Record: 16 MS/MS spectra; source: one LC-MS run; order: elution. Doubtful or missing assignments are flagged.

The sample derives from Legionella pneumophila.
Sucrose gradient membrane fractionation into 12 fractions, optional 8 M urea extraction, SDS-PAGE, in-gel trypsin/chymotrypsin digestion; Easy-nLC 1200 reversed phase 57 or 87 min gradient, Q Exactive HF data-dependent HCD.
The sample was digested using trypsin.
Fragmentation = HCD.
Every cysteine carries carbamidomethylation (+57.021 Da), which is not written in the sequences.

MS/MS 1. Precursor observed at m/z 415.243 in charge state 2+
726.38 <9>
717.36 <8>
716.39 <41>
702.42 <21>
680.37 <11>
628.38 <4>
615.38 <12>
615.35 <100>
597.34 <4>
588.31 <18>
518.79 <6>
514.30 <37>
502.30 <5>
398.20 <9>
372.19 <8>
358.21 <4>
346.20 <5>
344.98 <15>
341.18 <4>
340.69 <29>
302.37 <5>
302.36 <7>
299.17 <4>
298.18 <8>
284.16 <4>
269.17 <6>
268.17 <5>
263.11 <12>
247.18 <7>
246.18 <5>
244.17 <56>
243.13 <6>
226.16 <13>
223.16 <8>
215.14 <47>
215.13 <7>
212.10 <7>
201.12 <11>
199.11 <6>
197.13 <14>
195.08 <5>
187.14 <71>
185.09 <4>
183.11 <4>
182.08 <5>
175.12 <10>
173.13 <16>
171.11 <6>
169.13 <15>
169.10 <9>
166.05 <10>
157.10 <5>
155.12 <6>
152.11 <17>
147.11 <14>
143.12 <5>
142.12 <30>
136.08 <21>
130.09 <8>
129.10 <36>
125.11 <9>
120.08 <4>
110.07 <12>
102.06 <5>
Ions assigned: {"615.35": "y6+", "187.14": "a2+", "244.17": "y2+", "215.14": "b2+", "716.39": "y7+", "514.30": "y5+", "129.10": "y1-H2O+", "173.13": "int. TV-CO", "147.11": "y1+", "197.13": "b2-H2O+", "226.16": "y2-H2O+", "201.12": "int. TV", "398.20": "y4-NH3+", "298.18": "b3-H2O+", "130.09": "y1-NH3+", "372.19": "int. TVGN", "212.10": "int. NP", "157.10": "int. VG", "358.21": "y3+", "183.11": "int. TV-H2O", "299.17": "y6-H2O++", "597.34": "y6-H2O+", "341.18": "y3-NH3+"}
What it could be: {"LTTVGNPK": 0.95}
Calculated monoisotopic mass: 828.4705 Da | Bonds covered: 6 of 7 | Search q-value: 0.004 | Residues whose order the peaks leave open: V4-G5

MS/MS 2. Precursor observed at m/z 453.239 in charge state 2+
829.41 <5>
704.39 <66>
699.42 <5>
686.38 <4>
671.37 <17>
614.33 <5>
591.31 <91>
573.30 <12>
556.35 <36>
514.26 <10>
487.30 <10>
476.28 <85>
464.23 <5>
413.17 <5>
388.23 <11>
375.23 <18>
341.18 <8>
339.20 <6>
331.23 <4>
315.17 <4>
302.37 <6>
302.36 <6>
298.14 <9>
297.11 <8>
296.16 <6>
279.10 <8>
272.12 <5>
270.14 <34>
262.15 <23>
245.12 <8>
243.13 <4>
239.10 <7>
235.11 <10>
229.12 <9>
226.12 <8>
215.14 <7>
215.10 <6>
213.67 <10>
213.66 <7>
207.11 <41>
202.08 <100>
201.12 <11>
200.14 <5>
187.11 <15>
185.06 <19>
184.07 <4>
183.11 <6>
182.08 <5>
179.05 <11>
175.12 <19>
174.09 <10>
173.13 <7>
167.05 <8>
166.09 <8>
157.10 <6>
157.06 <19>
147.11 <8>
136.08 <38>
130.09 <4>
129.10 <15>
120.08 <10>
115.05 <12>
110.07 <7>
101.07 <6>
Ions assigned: {"202.08": "b2+", "591.31": "y5+", "476.28": "y4+", "704.39": "y6+", "262.15": "y2+", "185.06": "b2-NH3+", "175.12": "y1+", "375.23": "y3+", "573.30": "y5-H2O+", "201.12": "int. IS", "174.09": "a2+", "298.14": "b3-NH3+", "229.12": "int. LD", "245.12": "y2-NH3+", "215.14": "int. TI", "173.13": "int. IS-CO", "296.16": "y5++", "183.11": "int. IS-H2O", "413.17": "b4-NH3+", "315.17": "b3+", "184.07": "b2-H2O+", "686.38": "y6-H2O+"}
What it could be: {"SNLDTISR": 0.98}
Calculated monoisotopic mass: 904.4614 Da | Bonds covered: 6 of 7 | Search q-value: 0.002 | Residues whose order the peaks leave open: S1-N2

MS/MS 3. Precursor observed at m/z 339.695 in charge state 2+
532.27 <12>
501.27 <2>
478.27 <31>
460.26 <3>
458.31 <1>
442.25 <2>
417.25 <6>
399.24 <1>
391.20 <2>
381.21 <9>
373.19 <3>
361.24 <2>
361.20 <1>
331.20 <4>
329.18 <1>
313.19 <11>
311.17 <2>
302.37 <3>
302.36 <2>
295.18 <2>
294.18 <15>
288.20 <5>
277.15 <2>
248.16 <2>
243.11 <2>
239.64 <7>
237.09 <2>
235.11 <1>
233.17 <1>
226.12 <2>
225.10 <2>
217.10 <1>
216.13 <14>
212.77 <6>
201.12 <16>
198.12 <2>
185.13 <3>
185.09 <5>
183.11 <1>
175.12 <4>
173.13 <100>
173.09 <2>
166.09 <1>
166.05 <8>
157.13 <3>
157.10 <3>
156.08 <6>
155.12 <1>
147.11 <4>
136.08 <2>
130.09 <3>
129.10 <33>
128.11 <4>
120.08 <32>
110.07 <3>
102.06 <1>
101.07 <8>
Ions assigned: no assignments
What it could be: no peptide assigned

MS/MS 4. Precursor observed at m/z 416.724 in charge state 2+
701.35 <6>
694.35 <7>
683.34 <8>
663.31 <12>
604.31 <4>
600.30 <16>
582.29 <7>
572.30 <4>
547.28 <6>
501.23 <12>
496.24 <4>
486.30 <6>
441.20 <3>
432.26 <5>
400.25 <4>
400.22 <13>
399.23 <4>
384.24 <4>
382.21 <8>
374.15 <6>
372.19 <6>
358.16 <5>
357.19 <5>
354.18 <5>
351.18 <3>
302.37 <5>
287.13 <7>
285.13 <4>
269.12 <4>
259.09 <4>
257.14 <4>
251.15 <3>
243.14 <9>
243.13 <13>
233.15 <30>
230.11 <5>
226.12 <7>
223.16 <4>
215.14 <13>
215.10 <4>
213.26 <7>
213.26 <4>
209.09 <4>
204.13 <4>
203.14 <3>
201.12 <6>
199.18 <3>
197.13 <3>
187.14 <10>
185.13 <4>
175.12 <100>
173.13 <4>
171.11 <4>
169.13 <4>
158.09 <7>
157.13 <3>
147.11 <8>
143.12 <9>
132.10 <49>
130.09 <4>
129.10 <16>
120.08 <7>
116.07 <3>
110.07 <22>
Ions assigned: {"132.10": "y1+", "233.15": "y2+", "600.30": "b5+", "215.14": "y2-H2O+", "501.23": "b4+", "243.14": "b2+", "683.34": "b6-H2O+", "226.12": "b2-NH3+", "582.29": "b5-H2O+", "701.35": "b6+", "372.19": "b3+", "354.18": "b3-H2O+", "358.16": "int. EEV", "572.30": "a5+"}
What it could be: {"NKEEVTI": 0.85}
Calculated monoisotopic mass: 831.4338 Da | Bonds covered: 5 of 6 | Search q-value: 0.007 | Source protein: Septum site-determining protein MinD (minD, A0A2S6EY78) | Residues whose order the peaks leave open: N1-K2

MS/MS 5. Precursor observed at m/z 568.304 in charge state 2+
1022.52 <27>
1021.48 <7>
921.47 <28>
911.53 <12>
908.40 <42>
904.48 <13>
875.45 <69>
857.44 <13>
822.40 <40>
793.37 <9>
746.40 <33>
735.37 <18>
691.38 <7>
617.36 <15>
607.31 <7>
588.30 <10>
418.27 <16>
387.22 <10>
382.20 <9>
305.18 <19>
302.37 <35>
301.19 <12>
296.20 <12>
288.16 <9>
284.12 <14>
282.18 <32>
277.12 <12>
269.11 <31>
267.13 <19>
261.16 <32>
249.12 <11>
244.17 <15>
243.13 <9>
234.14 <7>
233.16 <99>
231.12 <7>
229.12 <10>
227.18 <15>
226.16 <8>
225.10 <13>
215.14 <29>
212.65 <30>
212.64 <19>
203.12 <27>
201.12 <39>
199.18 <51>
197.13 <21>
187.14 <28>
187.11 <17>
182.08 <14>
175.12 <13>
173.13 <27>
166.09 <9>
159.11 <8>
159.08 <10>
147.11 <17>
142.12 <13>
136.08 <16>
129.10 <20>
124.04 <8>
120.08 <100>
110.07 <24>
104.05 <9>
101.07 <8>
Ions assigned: {"120.08": "Imm-F", "822.40": "y7+", "215.14": "b2+", "187.14": "a2+", "921.47": "y8+", "1022.52": "y9+", "197.13": "b2-H2O+", "129.10": "y1-H2O+", "735.37": "y6+", "147.11": "y1+", "244.17": "y2+", "296.20": "b3-H2O+", "588.30": "y5+", "288.16": "int. TVS", "226.16": "y2-H2O+"}
What it could be: {"ITVSFTENPK": 0.65, "LTVSFTENPK": 0.35}

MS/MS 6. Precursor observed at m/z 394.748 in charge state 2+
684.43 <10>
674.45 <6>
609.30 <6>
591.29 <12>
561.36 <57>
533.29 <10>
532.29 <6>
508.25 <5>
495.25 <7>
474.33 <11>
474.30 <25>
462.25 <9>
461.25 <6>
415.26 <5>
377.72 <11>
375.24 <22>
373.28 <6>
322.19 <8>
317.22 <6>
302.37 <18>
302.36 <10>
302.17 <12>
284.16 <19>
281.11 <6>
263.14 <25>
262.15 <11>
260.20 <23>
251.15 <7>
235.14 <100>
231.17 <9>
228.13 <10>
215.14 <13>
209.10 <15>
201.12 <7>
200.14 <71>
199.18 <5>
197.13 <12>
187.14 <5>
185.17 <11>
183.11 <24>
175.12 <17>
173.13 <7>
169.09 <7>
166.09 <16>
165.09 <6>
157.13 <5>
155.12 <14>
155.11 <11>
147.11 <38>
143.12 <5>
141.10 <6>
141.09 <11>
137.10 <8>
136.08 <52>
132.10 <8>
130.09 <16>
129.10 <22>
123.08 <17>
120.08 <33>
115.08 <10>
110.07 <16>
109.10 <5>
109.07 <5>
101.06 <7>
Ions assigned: {"200.14": "a2+", "561.36": "y5+", "147.11": "y1+", "260.20": "y2+", "129.10": "y1-H2O+", "284.16": "int. STL-H2O", "130.09": "y1-NH3+", "302.17": "int. STL", "474.33": "y4+", "228.13": "b2+", "373.28": "y3+", "415.26": "int. STLL"}
What it could be: {"INSTLLK": 0.80}

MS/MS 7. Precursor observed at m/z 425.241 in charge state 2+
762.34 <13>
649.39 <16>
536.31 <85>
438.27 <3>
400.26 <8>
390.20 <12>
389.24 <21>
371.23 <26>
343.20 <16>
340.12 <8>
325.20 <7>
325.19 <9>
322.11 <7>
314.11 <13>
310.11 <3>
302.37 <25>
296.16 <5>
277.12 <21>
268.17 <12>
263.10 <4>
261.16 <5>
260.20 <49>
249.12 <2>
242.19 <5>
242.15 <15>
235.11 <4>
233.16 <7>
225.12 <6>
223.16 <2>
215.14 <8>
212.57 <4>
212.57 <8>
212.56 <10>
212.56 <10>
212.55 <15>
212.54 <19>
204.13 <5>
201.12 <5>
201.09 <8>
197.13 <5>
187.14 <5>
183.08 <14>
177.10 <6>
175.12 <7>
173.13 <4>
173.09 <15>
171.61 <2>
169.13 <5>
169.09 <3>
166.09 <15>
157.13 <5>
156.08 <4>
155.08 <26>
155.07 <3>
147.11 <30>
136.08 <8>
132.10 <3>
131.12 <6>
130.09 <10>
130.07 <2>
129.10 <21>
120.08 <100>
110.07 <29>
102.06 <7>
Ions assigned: {"120.08": "Imm-F", "536.31": "y4+", "260.20": "y2+", "147.11": "y1+", "371.23": "y3-H2O+", "129.10": "y1-H2O+", "277.12": "int. FE", "389.24": "y3+", "649.39": "y5+", "173.09": "a2+", "183.08": "b2-H2O+", "390.20": "int. IFE", "130.09": "y1-NH3+", "201.09": "b2+", "233.16": "int. IF-CO", "102.06": "a1+", "325.20": "y5++", "261.16": "int. IF", "242.19": "y2-H2O+", "296.16": "b3-H2O+", "249.12": "int. FE-CO"}
What it could be: {"EAIFELK": 0.60, "EALFELK": 0.30}

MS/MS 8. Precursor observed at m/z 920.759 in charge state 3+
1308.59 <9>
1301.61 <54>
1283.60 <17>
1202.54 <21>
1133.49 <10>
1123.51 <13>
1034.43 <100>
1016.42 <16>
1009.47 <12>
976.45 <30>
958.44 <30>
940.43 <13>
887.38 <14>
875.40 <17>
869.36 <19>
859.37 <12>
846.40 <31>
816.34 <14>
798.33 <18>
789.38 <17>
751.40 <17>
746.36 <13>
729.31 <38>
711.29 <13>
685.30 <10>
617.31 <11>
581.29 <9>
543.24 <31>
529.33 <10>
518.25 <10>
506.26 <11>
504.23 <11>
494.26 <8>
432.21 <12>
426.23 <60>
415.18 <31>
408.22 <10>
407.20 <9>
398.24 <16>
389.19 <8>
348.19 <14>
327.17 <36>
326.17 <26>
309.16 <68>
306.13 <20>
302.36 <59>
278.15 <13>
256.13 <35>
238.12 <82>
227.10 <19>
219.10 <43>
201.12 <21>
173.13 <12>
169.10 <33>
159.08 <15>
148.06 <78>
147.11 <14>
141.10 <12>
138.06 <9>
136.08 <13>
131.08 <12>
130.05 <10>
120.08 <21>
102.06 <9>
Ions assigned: {"1034.43": "y10+", "148.06": "y1+", "426.23": "int. PASAV", "1301.61": "b12+", "219.10": "y2+", "327.17": "int. PASA", "256.13": "b3-H2O+", "169.10": "b2-H2O+", "415.18": "int. PTTD", "543.24": "int. PTTDQ", "976.45": "b9+", "958.44": "b9-H2O+", "326.17": "int. PEV", "1202.54": "b11+", "306.13": "y3+", "1283.60": "b12-H2O+", "875.40": "b8+", "1016.42": "y10-H2O+", "746.36": "b7+", "504.23": "b5+", "617.31": "b6+", "130.05": "y1-H2O+", "1133.49": "y11+", "581.29": "int. PEVPAS", "102.06": "Imm-E", "494.26": "int. PEVPA"}
What it could be: {"VSSTELEETPEVPASAVPTTDQGESAE": 0.90}
Calculated monoisotopic mass: 2759.2509 Da | Bonds covered: 12 of 26 | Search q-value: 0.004 | Source protein: Large ribosomal subunit protein bL25 (rplY, Q5ZS67) | Residues whose order the peaks leave open: V1-E5, P10-E11, P13-A16, P18-E24

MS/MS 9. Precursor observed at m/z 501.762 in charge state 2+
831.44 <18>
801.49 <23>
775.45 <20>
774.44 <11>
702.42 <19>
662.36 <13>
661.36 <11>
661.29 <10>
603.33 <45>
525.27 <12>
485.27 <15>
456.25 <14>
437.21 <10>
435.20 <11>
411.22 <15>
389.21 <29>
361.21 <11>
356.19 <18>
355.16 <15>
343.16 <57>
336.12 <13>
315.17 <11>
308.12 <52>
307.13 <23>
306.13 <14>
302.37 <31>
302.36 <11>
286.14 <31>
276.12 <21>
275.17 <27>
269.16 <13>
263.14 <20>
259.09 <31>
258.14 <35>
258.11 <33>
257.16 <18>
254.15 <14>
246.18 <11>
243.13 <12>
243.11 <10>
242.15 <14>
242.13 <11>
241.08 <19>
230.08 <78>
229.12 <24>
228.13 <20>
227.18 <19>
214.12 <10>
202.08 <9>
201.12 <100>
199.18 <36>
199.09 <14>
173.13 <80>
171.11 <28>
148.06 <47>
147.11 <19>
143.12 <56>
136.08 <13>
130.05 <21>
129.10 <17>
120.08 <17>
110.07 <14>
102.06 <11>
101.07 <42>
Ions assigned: {"230.08": "b2+", "343.16": "b3+", "148.06": "y1+", "101.07": "Imm-Q", "258.11": "y2-H2O+", "259.09": "y2-NH3+", "276.12": "y2+", "130.05": "y1-H2O+", "456.25": "b4+", "315.17": "a3+", "102.06": "Imm-E", "202.08": "a2+"}
What it could be: {"DNLIASLQE": 0.75}

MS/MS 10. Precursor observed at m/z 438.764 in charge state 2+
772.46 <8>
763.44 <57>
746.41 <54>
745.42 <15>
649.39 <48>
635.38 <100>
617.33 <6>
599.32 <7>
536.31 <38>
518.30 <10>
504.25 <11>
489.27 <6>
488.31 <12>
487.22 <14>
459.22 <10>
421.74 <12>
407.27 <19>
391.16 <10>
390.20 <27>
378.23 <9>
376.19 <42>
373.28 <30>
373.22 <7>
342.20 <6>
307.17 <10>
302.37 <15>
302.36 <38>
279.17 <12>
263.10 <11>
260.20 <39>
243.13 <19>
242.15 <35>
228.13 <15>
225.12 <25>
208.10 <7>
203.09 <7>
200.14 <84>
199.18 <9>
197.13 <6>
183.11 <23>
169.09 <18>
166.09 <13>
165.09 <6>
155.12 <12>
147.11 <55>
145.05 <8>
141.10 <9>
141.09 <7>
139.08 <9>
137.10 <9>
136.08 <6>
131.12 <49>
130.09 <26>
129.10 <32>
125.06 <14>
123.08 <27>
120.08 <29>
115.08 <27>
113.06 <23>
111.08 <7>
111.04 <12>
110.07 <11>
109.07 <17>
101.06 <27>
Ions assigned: {"635.38": "y5+", "763.44": "y6+", "147.11": "y1+", "746.41": "y6-NH3+", "376.19": "int. FDL", "260.20": "y2+", "242.15": "b2+", "129.10": "y1-H2O+", "373.28": "y3+", "120.08": "Imm-F", "130.09": "y1-NH3+", "225.12": "b2-NH3+", "745.42": "y6-H2O+", "487.22": "b4-NH3+", "488.31": "y4+", "504.25": "b4+", "391.16": "int. QFD", "599.32": "b5-H2O+", "373.22": "y6-H2O++", "489.27": "int. FDLL", "342.20": "int. DLL", "617.33": "b5+"}
What it could be: {"IQFDLLK": 0.95}
Calculated monoisotopic mass: 875.5117 Da | Bonds covered: 6 of 6 | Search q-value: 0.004 | Source protein: Lon protease (lon, A0A128JGR0) | Residues whose order the peaks leave open: none

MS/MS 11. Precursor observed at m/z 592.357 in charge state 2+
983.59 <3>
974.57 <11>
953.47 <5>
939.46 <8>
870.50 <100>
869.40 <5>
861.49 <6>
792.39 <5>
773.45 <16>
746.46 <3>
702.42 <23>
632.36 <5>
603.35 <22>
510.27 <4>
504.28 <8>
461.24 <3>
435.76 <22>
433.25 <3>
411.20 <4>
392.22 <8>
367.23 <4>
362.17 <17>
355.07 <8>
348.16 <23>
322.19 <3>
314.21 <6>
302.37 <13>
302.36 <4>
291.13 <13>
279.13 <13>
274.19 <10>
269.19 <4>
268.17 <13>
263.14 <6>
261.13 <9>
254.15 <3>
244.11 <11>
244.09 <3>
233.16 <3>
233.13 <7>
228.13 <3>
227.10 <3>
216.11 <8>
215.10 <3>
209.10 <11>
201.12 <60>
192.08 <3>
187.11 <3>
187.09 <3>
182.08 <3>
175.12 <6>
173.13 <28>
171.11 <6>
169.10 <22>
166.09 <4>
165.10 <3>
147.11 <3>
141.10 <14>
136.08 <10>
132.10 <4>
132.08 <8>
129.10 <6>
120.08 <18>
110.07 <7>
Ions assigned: {"870.50": "y8+", "201.12": "b2+", "173.13": "a2+", "435.76": "y8++", "773.45": "y7+", "274.19": "y2+", "175.12": "y1+", "314.21": "b3+", "983.59": "y9+"}
What it could be: {"SLLPTLGDLVR": 0.65}

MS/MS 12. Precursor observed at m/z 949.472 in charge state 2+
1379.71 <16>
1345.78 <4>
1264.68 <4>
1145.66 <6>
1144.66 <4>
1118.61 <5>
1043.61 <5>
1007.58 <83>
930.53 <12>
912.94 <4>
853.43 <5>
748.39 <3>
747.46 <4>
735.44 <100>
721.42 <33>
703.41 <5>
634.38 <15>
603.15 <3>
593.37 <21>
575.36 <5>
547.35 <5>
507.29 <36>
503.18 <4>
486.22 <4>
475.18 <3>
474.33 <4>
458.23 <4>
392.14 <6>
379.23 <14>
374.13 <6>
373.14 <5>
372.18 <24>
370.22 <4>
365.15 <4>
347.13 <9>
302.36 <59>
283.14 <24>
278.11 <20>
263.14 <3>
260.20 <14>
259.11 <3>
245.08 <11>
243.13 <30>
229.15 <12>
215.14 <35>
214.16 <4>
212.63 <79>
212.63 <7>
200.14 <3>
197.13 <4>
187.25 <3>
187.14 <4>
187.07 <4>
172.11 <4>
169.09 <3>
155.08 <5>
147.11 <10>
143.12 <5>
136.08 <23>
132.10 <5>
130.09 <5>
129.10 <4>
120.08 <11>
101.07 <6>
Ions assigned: {"1007.58": "y9+", "215.14": "a2+", "243.13": "b2+", "372.18": "b3+", "136.08": "Imm-Y", "1379.71": "y12+", "634.38": "y6+", "260.20": "y2+", "120.08": "Imm-F", "147.11": "y1+", "392.14": "int. EFD", "374.13": "int. EFD-H2O", "101.07": "Imm-Q", "1118.61": "y10-NH3+", "373.14": "int. DEQ", "130.09": "y1-NH3+", "547.35": "y5+", "129.10": "y1-H2O+", "1264.68": "y11+", "747.46": "y7+"}
What it could be: {"IEEFDEQPYLSSSLIK": 0.98}
Calculated monoisotopic mass: 1896.9357 Da | Bonds covered: 10 of 15 | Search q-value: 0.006 | Source protein: Uncharacterized protein lpg1689 (lpg1689, P37033) | Residues whose order the peaks leave open: I1-E2, E6-Q7, P8-Y9, S12-L14

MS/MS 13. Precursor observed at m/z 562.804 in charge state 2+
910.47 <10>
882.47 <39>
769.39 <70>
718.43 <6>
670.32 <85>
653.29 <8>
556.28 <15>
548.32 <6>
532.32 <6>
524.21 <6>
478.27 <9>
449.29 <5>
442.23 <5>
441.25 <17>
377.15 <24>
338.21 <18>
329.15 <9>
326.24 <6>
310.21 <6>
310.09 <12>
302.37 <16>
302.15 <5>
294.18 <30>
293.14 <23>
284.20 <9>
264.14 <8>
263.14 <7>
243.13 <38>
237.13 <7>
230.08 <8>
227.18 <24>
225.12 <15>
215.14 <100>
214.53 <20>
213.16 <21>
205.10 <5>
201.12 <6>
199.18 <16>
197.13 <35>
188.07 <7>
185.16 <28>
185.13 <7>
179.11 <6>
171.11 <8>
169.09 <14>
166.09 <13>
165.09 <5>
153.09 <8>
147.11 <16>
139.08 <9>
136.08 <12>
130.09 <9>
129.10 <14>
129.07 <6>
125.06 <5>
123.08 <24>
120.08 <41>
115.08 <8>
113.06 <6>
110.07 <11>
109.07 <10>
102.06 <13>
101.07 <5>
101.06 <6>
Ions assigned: {"215.14": "a2+", "670.32": "y5+", "769.39": "y6+", "120.08": "Imm-F", "882.47": "y7+", "243.13": "b2+", "294.18": "y2+", "185.16": "int. LV-CO", "227.18": "int. LL", "377.15": "int. NDF", "213.16": "int. LV", "338.21": "b3-H2O+", "441.25": "y3+", "147.11": "y1+", "199.18": "int. LL-CO", "556.28": "y4+", "225.12": "b2-H2O+", "129.10": "y1-H2O+", "102.06": "a1+", "130.09": "y1-NH3+", "329.15": "int. VND", "653.29": "y5-NH3+", "230.08": "int. ND", "524.21": "int. NDFF", "326.24": "int. LLV", "442.23": "int. LVND"}
What it could be: {"ELLVNDFFK": 0.99}
Calculated monoisotopic mass: 1123.5914 Da | Bonds covered: 7 of 8 | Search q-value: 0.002 | Residues whose order the peaks leave open: E1-L2

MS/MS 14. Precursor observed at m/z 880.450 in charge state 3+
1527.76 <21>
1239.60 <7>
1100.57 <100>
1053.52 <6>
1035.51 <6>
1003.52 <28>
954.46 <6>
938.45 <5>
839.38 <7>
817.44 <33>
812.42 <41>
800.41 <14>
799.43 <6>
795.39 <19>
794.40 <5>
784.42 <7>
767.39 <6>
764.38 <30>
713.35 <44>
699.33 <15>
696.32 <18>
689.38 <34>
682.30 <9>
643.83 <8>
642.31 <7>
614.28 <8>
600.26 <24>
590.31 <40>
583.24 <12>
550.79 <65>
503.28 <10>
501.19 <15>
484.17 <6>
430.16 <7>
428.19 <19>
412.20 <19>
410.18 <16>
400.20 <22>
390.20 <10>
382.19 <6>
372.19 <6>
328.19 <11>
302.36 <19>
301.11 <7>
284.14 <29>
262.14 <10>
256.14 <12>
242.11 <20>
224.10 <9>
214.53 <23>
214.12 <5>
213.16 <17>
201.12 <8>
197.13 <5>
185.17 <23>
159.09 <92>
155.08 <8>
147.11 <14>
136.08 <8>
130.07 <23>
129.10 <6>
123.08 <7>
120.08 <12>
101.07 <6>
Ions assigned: no assignments
What it could be: not identified

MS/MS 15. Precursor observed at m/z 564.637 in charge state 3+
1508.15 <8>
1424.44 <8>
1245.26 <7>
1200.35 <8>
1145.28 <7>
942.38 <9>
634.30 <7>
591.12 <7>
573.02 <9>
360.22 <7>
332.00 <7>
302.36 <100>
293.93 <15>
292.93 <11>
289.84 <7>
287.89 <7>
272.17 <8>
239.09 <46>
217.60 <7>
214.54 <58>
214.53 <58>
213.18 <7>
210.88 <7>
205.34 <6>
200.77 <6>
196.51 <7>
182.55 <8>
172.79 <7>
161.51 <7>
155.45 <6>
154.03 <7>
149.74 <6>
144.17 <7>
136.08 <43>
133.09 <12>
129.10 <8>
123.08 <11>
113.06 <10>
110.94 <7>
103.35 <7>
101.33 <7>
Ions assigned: no assignments
What it could be: no confident match

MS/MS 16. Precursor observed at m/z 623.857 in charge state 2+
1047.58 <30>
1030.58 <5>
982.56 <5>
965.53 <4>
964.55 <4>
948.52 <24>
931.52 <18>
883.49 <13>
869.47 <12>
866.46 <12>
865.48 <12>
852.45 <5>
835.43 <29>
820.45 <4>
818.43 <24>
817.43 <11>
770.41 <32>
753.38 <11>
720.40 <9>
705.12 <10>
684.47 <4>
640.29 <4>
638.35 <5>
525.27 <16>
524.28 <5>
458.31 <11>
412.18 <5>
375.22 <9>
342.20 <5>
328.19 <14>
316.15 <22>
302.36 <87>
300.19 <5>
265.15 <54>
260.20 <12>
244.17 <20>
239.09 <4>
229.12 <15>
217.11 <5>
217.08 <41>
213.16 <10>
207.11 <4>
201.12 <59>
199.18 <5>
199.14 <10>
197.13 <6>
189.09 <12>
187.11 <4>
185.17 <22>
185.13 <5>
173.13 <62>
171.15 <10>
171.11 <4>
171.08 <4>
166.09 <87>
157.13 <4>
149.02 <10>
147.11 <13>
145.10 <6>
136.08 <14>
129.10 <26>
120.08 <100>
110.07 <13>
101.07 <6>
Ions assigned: no assignments
What it could be: none found